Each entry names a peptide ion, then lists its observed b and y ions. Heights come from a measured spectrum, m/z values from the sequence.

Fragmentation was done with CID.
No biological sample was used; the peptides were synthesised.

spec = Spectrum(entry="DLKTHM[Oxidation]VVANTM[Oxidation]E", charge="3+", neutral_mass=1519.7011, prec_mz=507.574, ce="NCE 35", mz_values=np.array([148.060, 179.110, 229.118, 229.634, 295.096, 298.164, 357.213, 371.681, 396.144, 421.215, 470.750, 506.268, 510.186, 532.231, 563.290, 581.224, 582.755, 595.320, 613.814, 646.802, 687.331, 703.344, 742.355, 779.360, 841.424, 926.396, 940.492, 1011.529, 1063.455, 1125.572, 1226.620]), intensity_values=np.array([60, 1, 13, 13, 60, 3, 7, 14, 42, 24, 60, 1, 4, 8, 119, 21, 24, 41, 241, 56, 999, 7, 3, 6, 3, 1, 7, 3, 1, 1, 1]), ann=["y1", "b3²⁺", "b2", "b4²⁺", "y2", "b5²⁺", "b3", "b6²⁺", "y3", "b7²⁺", "b8²⁺", "b9²⁺", "y4", "y9²⁺", "b10²⁺", "y5", "y10²⁺", "b5", "b11²⁺", "y11²⁺", "b12²⁺", "y12²⁺", "b6", "y7", "b7", "y8", "b8", "b9", "y9", "b10", "b11"])

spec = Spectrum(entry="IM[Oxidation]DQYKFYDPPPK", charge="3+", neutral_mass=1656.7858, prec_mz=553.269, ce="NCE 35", mz_values=np.array([171.113, 219.639, 244.166, 261.127, 277.153, 341.218, 376.154, 398.189, 432.219, 438.271, 471.723, 496.266, 504.212, 577.798, 610.768, 641.827, 659.295, 667.276, 699.340, 707.821, 716.361, 756.347, 772.858, 795.371, 863.430, 942.439, 991.525, 1220.529]), intensity_values=np.array([1, 2, 13, 13, 1, 7, 6, 1, 3, 603, 17, 3, 10, 1, 999, 2, 2, 24, 25, 3, 4, 1, 16, 14, 6, 12, 1, 1]), ann=["y3²⁺", "y4²⁺", "y2", "b2", "y5²⁺", "y3", "b3", "b6²⁺", "y7²⁺", "y4", "b7²⁺", "y8²⁺", "b4", "y9²⁺", "b9²⁺", "y10²⁺", "b10²⁺", "b5", "y11²⁺", "b11²⁺", "y6", "b12²⁺", "y12²⁺", "b6", "y7", "b7", "y8", "b9"])

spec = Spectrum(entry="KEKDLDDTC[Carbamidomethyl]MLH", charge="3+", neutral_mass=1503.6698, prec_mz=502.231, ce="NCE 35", mz_values=np.array([156.077, 251.137, 258.145, 269.161, 280.620, 307.679, 331.143, 365.193, 386.240, 388.657, 400.201, 422.706, 446.170, 473.230, 501.267, 553.245, 560.226, 560.232, 614.351, 618.765, 624.273, 661.280, 675.307, 688.795, 729.378, 776.307, 844.405, 891.333, 945.452, 1004.418, 1105.483, 1119.445, 1236.524]), intensity_values=np.array([670, 47, 39, 115, 119, 65, 169, 348, 42, 103, 377, 432, 117, 293, 8, 118, 897, 897, 225, 139, 210, 999, 671, 935, 196, 559, 93, 136, 29, 20, 14, 22, 13]), ann=["y1", "b4²⁺", "b2", "y2", "y4²⁺", "b5²⁺", "y5²⁺", "b6²⁺", "b3", "y6²⁺", "y3", "b7²⁺", "y7²⁺", "b8²⁺", "b4", "b9²⁺", "y9²⁺", "y4", "b5", "b10²⁺", "y10²⁺", "y5", "b11²⁺", "y11²⁺", "b6", "y6", "b7", "y7", "b8", "y8", "b9", "y9", "b10"])

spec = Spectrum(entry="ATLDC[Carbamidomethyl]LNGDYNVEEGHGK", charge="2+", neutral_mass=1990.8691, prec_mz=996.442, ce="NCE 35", mz_values=np.array([341.193, 398.215, 401.203, 527.257, 561.234, 574.254, 602.765, 656.300, 659.787, 674.318, 716.329, 755.368, 788.361, 845.382, 853.857, 869.411, 923.389, 960.409, 960.923, 1032.474, 1123.472, 1147.501, 1204.523, 1237.515, 1318.566, 1336.584, 1431.650, 1465.626, 1591.681, 1706.708, 1788.749]), intensity_values=np.array([39, 94, 83, 352, 123, 296, 73, 512, 73, 135, 53, 304, 127, 527, 522, 424, 125, 999, 999, 345, 93, 358, 672, 122, 520, 247, 175, 105, 167, 105, 173]), ann=["y3", "y4", "b4", "y5", "b5", "y10²⁺", "y11²⁺", "y6", "y12²⁺", "b6", "y13²⁺", "y7", "b7", "b8", "y15²⁺", "y8", "b17²⁺", "b9", "y17²⁺", "y9", "b10", "y10", "y11", "b11", "y12", "b12", "y13", "b13", "y14", "y15", "b16"])

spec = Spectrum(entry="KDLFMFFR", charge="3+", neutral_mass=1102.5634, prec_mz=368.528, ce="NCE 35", mz_values=np.array([161.597, 175.119, 179.110, 235.132, 244.129, 252.644, 300.652, 318.165, 322.187, 357.213, 391.699, 430.728, 469.256, 488.241, 504.282, 600.296, 635.322, 747.365, 782.391, 860.449]), intensity_values=np.array([9, 18, 1, 372, 9, 47, 227, 193, 356, 81, 166, 3, 999, 6, 836, 106, 295, 1, 6, 1]), ann=["y2²⁺", "y1", "b3²⁺", "y3²⁺", "b2", "b4²⁺", "y4²⁺", "b5²⁺", "y2", "b3", "b6²⁺", "y6²⁺", "y3", "y7²⁺", "b4", "y4", "b5", "y5", "b6", "y6"])

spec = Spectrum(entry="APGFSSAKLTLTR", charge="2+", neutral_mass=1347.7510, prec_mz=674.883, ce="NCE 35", mz_values=np.array([226.119, 276.167, 366.242, 373.187, 389.251, 401.761, 430.237, 445.277, 460.219, 480.761, 488.793, 490.298, 537.303, 547.251, 562.327, 587.827, 590.838, 603.382, 618.288, 639.364, 731.477, 746.383, 802.515, 859.467, 889.547, 960.515, 976.579, 1073.599, 1123.647, 1174.647, 1180.668, 1277.721]), intensity_values=np.array([24, 22, 7, 72, 62, 6, 5, 19, 24, 2, 70, 190, 4, 29, 185, 3, 427, 257, 46, 999, 214, 68, 163, 78, 256, 30, 459, 32, 90, 37, 176, 6]), ann=["b3", "y2", "y6²⁺", "b4", "y3", "y7²⁺", "b9²⁺", "y8²⁺", "b5", "b10²⁺", "y9²⁺", "y4", "b11²⁺", "b6", "y10²⁺", "b12²⁺", "y11²⁺", "y5", "b7", "y12²⁺", "y6", "b8", "y7", "b9", "y8", "b10", "y9", "b11", "y10", "b12", "y11", "y12"])

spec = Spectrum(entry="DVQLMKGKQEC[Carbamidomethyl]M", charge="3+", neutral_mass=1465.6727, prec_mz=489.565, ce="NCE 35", mz_values=np.array([150.058, 215.103, 310.089, 343.161, 348.146, 358.194, 376.657, 439.132, 456.245, 506.225, 514.781, 562.767, 567.190, 579.303, 587.286, 626.796, 659.318, 676.330, 695.285, 715.381, 752.307, 772.402, 880.402, 900.497, 1028.556]), intensity_values=np.array([34, 91, 16, 38, 9, 16, 8, 25, 90, 67, 36, 270, 53, 21, 62, 999, 235, 38, 26, 7, 29, 5, 3, 1, 1]), ann=["y1", "b2", "y2", "b3", "y5²⁺", "b6²⁺", "y6²⁺", "y3", "b4", "y8²⁺", "b9²⁺", "y9²⁺", "y4", "b10²⁺", "b5", "y10²⁺", "b11²⁺", "y11²⁺", "y5", "b6", "y6", "b7", "y7", "b8", "b9"])

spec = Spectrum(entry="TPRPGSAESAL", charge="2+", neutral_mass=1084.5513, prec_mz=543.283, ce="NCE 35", mz_values=np.array([199.108, 203.139, 255.145, 290.171, 298.661, 334.180, 355.209, 398.701, 419.214, 442.217, 444.233, 452.262, 477.736, 490.251, 492.759, 509.283, 577.283, 596.315, 634.304, 667.352, 731.357, 796.395, 883.427, 887.458, 954.464, 984.511]), intensity_values=np.array([3, 52, 1, 41, 1, 12, 89, 53, 21, 252, 8, 1, 999, 14, 30, 12, 3, 30, 1, 64, 85, 194, 141, 15, 109, 1]), ann=["b2", "y2", "b5²⁺", "y3", "b6²⁺", "b7²⁺", "b3", "b8²⁺", "y4", "b9²⁺", "y9²⁺", "b4", "b10²⁺", "y5", "y10²⁺", "b5", "y6", "b6", "y7", "b7", "y8", "b8", "b9", "y9", "b10", "y10"])

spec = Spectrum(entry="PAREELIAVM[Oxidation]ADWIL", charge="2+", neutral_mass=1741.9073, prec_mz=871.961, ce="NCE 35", mz_values=np.array([245.186, 325.198, 405.229, 431.265, 440.748, 454.241, 490.282, 546.292, 563.800, 583.283, 599.318, 617.329, 656.832, 696.367, 749.872, 764.365, 806.414, 809.452, 823.435, 863.433, 880.489, 934.470, 979.557, 1047.554, 1126.593, 1160.638, 1197.630, 1289.681, 1312.657, 1418.724, 1498.736, 1574.825, 1611.820, 1645.862]), intensity_values=np.array([3, 32, 3, 32, 16, 34, 11, 7, 35, 113, 41, 34, 340, 243, 999, 131, 401, 713, 6, 31, 225, 95, 563, 49, 179, 21, 88, 8, 279, 4, 101, 5, 2, 1]), ann=["y2", "b3", "b7²⁺", "y3", "b8²⁺", "b4", "b9²⁺", "y4", "b10²⁺", "b5", "b11²⁺", "y5", "b12²⁺", "b6", "b13²⁺", "y6", "b14²⁺", "b7", "y14²⁺", "y7", "b8", "y8", "b9", "y9", "b10", "y10", "b11", "y11", "b12", "y12", "b13", "y13", "b14", "y14"])

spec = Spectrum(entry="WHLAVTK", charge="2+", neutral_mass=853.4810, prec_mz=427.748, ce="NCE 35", mz_values=np.array([147.113, 248.160, 304.171, 324.146, 334.708, 347.229, 354.695, 418.266, 437.230, 508.267, 531.350, 607.335, 668.409, 708.383]), intensity_values=np.array([37, 65, 2, 698, 371, 31, 6, 226, 102, 26, 999, 85, 274, 105]), ann=["y1", "y2", "b5²⁺", "b2", "y6²⁺", "y3", "b6²⁺", "y4", "b3", "b4", "y5", "b5", "y6", "b6"])

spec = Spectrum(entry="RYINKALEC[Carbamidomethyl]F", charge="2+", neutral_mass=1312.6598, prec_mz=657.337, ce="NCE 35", mz_values=np.array([320.172, 326.117, 338.200, 373.719, 384.191, 430.261, 433.256, 441.213, 455.159, 494.782, 497.755, 547.299, 568.244, 574.798, 579.287, 639.281, 675.394, 746.431, 767.376, 859.515, 881.419, 988.557, 994.503, 1148.588, 1157.566]), intensity_values=np.array([46, 613, 14, 22, 6, 30, 177, 18, 111, 126, 5, 323, 119, 575, 4, 390, 504, 494, 84, 734, 77, 999, 16, 7, 45]), ann=["b2", "y2", "b5²⁺", "b6²⁺", "y6²⁺", "b7²⁺", "b3", "y7²⁺", "y3", "b8²⁺", "y8²⁺", "b4", "y4", "b9²⁺", "y9²⁺", "y5", "b5", "b6", "y6", "b7", "y7", "b8", "y8", "b9", "y9"])

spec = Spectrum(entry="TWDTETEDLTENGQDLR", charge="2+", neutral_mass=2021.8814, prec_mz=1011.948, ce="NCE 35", mz_values=np.array([288.134, 288.203, 403.161, 403.230, 504.209, 523.267, 531.289, 588.310, 633.251, 645.302, 702.353, 734.299, 760.347, 831.396, 863.342, 868.384, 932.443, 961.424, 978.369, 1045.527, 1091.453, 1160.554, 1192.500, 1289.597, 1321.543, 1390.645, 1435.586, 1492.607, 1519.687, 1620.666, 1620.735, 1735.693, 1735.762, 1848.777]), intensity_values=np.array([91, 91, 149, 149, 47, 9, 74, 291, 94, 27, 620, 67, 22, 587, 114, 37, 999, 79, 181, 309, 235, 479, 138, 264, 145, 431, 88, 51, 108, 145, 145, 178, 178, 85]), ann=["b2", "y2", "b3", "y3", "b4", "y9²⁺", "y4", "y5", "b5", "y11²⁺", "y6", "b6", "y13²⁺", "y7", "b7", "y15²⁺", "y8", "y16²⁺", "b8", "y9", "b9", "y10", "b10", "y11", "b11", "y12", "b12", "b13", "y13", "b14", "y14", "b15", "y15", "b16"])

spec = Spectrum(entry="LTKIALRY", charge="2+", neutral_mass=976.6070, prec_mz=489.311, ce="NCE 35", mz_values=np.array([182.081, 215.139, 261.655, 264.181, 318.197, 338.182, 343.234, 382.245, 398.774, 432.769, 451.266, 456.318, 522.303, 527.355, 635.388, 640.439, 763.482, 796.540, 864.530]), intensity_values=np.array([34, 77, 2, 9, 1, 72, 116, 999, 369, 346, 129, 304, 727, 54, 738, 28, 253, 29, 30]), ann=["y1", "b2", "y4²⁺", "b5²⁺", "y5²⁺", "y2", "b3", "y6²⁺", "b7²⁺", "y7²⁺", "y3", "b4", "y4", "b5", "y5", "b6", "y6", "b7", "y7"])

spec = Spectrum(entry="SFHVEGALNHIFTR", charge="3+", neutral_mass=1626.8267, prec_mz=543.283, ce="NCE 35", mz_values=np.array([175.119, 212.121, 235.108, 236.121, 276.167, 329.153, 337.193, 372.167, 394.214, 423.235, 450.756, 471.235, 478.235, 486.275, 514.785, 536.319, 546.765, 579.307, 600.278, 603.307, 628.841, 657.299, 673.378, 676.841, 697.370, 727.365, 728.336, 770.905, 787.421, 841.420, 900.505, 955.463, 971.542, 1028.564, 1092.522, 1157.606]), intensity_values=np.array([22, 8, 69, 11, 24, 4, 91, 268, 684, 343, 232, 184, 66, 178, 377, 537, 26, 500, 146, 185, 999, 47, 139, 116, 567, 37, 75, 44, 81, 49, 22, 62, 5, 4, 18, 20]), ann=["y1", "y3²⁺", "b2", "b4²⁺", "y2", "b6²⁺", "y5²⁺", "b3", "y6²⁺", "y3", "y7²⁺", "b4", "b9²⁺", "y8²⁺", "y9²⁺", "y4", "b10²⁺", "y10²⁺", "b5", "b11²⁺", "y11²⁺", "b6", "y5", "b12²⁺", "y12²⁺", "b13²⁺", "b7", "y13²⁺", "y6", "b8", "y7", "b9", "y8", "y9", "b10", "y10"])